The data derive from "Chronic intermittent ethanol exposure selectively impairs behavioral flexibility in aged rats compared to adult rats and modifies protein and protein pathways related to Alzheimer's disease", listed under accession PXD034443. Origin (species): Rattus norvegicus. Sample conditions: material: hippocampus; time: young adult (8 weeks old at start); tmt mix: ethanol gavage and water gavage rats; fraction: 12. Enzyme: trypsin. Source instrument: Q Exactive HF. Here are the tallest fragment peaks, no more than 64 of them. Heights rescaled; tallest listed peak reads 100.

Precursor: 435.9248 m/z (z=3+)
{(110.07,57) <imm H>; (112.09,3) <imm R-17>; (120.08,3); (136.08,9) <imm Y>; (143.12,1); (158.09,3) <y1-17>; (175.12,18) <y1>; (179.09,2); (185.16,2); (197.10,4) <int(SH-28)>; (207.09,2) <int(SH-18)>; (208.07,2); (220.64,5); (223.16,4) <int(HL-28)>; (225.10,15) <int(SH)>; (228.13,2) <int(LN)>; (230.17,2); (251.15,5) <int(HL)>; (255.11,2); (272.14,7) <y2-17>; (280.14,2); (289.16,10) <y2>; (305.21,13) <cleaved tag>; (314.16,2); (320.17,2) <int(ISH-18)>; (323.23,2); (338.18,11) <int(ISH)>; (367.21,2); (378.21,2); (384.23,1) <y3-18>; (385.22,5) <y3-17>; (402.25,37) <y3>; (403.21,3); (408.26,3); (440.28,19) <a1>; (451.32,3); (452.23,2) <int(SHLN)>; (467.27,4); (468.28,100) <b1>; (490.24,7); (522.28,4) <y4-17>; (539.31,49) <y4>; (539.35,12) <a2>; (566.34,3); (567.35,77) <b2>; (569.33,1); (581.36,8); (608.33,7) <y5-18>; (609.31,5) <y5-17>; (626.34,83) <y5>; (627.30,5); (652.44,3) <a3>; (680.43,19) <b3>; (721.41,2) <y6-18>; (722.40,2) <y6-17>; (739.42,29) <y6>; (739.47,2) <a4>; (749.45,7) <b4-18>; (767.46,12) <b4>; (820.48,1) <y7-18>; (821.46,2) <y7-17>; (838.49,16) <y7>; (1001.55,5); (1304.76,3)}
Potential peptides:
- [TMTpro]-YVISHLNR (very high)
Modifications: a TMTpro tag on the N-terminus
Theoretical neutral mass: 1304.7526 Da
Precursor mass error: +0.0 ppm
Intensity explained: 90%
Bonds covered: 7 of 7
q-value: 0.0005
Order not fixed by the main ion series: none